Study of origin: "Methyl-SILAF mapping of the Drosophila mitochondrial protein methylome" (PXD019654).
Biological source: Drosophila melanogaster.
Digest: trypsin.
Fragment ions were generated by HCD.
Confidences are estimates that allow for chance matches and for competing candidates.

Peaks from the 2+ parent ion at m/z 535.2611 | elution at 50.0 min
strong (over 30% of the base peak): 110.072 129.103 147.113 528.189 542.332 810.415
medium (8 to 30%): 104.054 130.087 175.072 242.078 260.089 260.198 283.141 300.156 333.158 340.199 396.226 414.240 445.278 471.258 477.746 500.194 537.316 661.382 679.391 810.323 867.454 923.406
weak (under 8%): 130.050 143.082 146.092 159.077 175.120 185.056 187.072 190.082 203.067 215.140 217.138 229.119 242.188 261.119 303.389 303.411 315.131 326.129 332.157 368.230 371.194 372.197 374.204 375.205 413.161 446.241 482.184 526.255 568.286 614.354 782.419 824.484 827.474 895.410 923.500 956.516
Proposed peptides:
- DSGMHPGQLK, 0.99
Mods: none
Mass error: +5.1 ppm
Explained intensity: 68%
Protein's organism: Drosophila melanogaster
Fragment annotation:
- 104.054: imm M
- 110.072: imm H
- 129.103: y1-H2O
- 130.087: y1-NH3
- 147.113: y1
- 175.072: a2
- 185.056: b2-H2O
- 203.067: b2
- 242.078: b3-H2O
- 242.188: y2-H2O
- 260.089: b3
- 260.198: y2
- 283.141: internal-PGQ
- 326.129: internal-GMH
- 340.199: y6 2+
- 396.226: internal-PGQL
- 413.161: internal-SGMH
- 445.278: y4
- 477.746: y9 2+
- 500.194: a5
- 526.255: parent-H2O 2+
- 528.189: b5
- 542.332: y5
- 679.391: y6
- 810.323: b8
- 867.454: y8
- 895.410: a9
- 923.406: b9
Apparently also in the isolation window: IEGRPGAELK (2+), giving b3 300.156, y6 614.354, b8 810.415, y8 827.474, b9 923.500, y9 956.516